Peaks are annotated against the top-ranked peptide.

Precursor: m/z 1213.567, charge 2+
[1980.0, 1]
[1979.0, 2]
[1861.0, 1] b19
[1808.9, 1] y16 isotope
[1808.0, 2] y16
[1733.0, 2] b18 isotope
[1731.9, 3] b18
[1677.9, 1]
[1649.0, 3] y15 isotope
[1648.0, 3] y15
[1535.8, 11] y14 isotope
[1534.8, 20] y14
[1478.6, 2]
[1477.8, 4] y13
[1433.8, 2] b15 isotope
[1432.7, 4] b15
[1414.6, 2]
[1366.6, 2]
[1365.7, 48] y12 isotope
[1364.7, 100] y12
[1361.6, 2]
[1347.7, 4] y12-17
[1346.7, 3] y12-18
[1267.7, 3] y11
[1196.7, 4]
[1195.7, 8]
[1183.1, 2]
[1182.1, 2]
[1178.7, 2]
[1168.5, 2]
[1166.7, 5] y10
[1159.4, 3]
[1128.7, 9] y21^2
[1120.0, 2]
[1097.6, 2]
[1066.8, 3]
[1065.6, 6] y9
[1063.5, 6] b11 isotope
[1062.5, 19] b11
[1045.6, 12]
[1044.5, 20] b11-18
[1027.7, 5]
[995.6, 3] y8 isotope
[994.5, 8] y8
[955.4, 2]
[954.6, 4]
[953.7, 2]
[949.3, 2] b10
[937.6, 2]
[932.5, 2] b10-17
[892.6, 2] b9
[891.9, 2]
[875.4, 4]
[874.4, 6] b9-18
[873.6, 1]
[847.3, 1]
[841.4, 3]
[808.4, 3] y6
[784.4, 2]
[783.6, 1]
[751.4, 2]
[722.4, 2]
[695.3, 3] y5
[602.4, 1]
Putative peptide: GIGGYGNC[Carbamidomethyl]IGIPTTAGEIEFDER (0.99)
Chemical formula: C104H160N28O37S | Monoisotopic mass: 2425.1220 Da | Explained intensity: 78% | Protein: Phosphoribosylformylglycinamidine synthase subunit PurL (purL, A6QFS7) | Taxon: Staphylococcus aureus | Order not shown by the fragments: G1-I2, G3-N7, G16-E17, F20-R23

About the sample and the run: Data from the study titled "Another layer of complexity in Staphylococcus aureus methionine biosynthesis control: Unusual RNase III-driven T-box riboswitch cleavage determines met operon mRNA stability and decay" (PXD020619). The sample material stems from Staphylococcus aureus subsp. aureus str. Newman. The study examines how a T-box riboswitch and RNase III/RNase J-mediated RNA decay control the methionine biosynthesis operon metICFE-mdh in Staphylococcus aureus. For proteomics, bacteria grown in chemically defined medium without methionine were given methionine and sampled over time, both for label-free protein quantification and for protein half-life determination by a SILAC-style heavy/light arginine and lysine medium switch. Recorded for this sample: strain: Newman; material: cells; medium: chemically defined medium without methionine; treatment: methionine addition after methionine deprivation; dose: 10 mM methionine. Enzymatic digestion was performed using trypsin. Low-resolution MS/MS; allow 0.5 m/z on fragment masses.